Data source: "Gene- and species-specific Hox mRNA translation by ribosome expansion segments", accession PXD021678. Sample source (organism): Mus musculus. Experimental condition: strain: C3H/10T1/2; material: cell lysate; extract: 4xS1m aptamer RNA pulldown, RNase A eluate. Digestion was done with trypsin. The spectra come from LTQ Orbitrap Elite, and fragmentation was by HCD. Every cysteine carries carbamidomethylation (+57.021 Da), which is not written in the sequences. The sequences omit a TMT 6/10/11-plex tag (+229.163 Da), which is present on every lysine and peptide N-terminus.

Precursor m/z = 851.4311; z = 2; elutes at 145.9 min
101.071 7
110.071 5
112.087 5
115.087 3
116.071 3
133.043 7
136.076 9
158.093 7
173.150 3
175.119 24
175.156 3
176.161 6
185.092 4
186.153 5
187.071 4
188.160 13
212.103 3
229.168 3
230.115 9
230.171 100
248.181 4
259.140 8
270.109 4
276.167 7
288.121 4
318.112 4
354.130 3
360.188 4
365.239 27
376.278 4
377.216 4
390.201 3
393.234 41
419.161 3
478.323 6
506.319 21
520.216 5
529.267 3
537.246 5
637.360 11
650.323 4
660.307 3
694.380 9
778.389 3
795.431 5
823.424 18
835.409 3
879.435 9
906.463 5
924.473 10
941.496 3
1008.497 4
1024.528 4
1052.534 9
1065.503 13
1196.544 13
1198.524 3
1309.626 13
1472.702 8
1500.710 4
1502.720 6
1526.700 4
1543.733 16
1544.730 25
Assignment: YLMGETQLCTTR
Reliability: very high, 99%
Also possible: none
Calculated mass: 1700.8429 Da
Precursor error: +2.8 ppm
Explained intensity: 74%
Protein match: rRNA-processing protein UTP23 homolog (Utp23, Q9CX11)
Residues: 52-63
Species: Mus musculus
Neutral mass: 1700.848 Da
Order not shown by the fragments: none
Peak annotations: 230.171 = whole tag, 393.234 = b1, 365.239 = a1, 175.119 = y1, 506.319 = b2, 823.424 = b5, 1065.503 = y9, 1196.544 = y10, 1309.626 = y11, 637.360 = b3, 924.473 = b6, 136.076 = imm Y, 1052.534 = b7, 230.115 = int TQ, 694.380 = b4, 879.435 = y7, 259.140 = y2-NH3, 158.093 = y1-NH3, 276.167 = y2, 101.071 = imm Q, 133.043 = imm C(cam), 478.323 = a2, 112.087 = imm R-NH3, 795.431 = a5, 537.246 = y4, 906.463 = b6-H2O, 520.216 = y4-NH3, 318.112 = int MGE, 377.216 = y3, 360.188 = y3-NH3, 270.109 = int GET-H2O, 288.121 = int GET, 187.071 = int GE, 419.161 = int MGET, 212.103 = int TQ-H2O, 778.389 = y6